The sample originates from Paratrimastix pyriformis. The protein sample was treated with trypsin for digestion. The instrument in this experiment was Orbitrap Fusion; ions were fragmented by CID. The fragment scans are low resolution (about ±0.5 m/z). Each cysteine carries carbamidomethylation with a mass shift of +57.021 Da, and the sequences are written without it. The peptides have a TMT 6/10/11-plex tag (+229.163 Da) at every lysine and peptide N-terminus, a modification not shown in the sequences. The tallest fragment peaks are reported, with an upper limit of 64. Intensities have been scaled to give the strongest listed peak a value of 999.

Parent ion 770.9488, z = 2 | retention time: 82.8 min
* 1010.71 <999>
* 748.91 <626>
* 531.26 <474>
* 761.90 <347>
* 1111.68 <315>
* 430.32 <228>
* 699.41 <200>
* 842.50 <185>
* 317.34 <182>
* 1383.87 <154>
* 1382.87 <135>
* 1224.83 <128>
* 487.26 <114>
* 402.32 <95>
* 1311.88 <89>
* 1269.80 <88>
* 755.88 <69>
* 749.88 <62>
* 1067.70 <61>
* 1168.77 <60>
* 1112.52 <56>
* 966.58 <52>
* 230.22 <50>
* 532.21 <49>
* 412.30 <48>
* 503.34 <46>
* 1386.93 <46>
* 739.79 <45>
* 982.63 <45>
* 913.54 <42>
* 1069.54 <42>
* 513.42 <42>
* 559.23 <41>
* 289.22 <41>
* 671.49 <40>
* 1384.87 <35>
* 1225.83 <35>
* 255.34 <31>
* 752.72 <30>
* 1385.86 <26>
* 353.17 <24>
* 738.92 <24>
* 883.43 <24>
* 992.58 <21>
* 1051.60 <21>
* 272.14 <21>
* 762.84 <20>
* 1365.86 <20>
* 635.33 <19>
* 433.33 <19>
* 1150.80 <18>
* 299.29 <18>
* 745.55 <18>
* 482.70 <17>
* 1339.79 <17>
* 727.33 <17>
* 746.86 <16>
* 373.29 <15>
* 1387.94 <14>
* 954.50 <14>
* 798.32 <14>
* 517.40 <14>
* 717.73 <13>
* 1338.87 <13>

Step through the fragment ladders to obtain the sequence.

With m/z 770.9488 and charge 2+, the precursor has a neutral mass of 1539.883 Da.

y-ion series, C-terminus onward, starting at 19.018 (water plus a proton):
y2 272.14: +253.12 = a mass that would fit P + R
y3 373.29: +101.15 = T
y(n) 559.23: +185.94 = a mass that would fit W, or A + D, or E + G, or S + V
y(n) 842.50: +283.27 = a mass that would fit P + W
y(n) 913.54: +71.04 = A
y(n) 1010.71: +97.17 = P
y(n) 1111.68: +100.97 = T
y(n) 1224.83: +113.15 = L/I
MH+ exceeds the last y ion by 316.06, corresponding to S with the terminal +229.16

b-ion ladder, read starting at the N-terminus, from a single proton (1.007):
b1 317.34: +316.33 = S with the terminal +229.16
b2 430.32: +112.98 = L/I
b3 531.26: +100.94 = T
b5 699.41: +168.15 = a mass that would fit A + P
b7 883.43: +184.02 = a mass that would fit A + L/I, or P + S
b8 982.63: +99.20 = V
b9 1069.54: +86.91 = S
b10 1168.77: +99.23 = V
b11 1269.80: +101.03 = T
How far from the last b ion to MH+ minus water? 253.08 = a mass that would fit P + R

From these steps alone: SLTPA<gap 184.02>VSVT<gap 253.12>. L is written for L/I.

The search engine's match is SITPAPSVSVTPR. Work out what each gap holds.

184.02 = PS (calculated 184.085)
253.12 = PR (calculated 253.154)
The whole peptide comes to 1539.882 Da, against 1539.883 measured.

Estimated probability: 0.99
Peak annotations: y2 272.14, y3 373.29, y5 559.23, y8 842.50, y9 913.54, y10 1010.71, y11 1111.68, y12 1224.83, b1 317.34, b2 430.32, b3 531.26, b5 699.41, b7 883.43, b8 982.63, b9 1069.54, b10 1168.77, b11 1269.80, y2-NH3 255.34, y10-H2O 992.58, b2-H2O 412.30, b3-H2O 513.42, b9-H2O 1051.60, a1 289.22, a2 402.32, a3 503.34, a5 671.49, p-H2O++ 761.90, b3 13C 532.21, y11 13C 1112.52, y12 13C 1225.83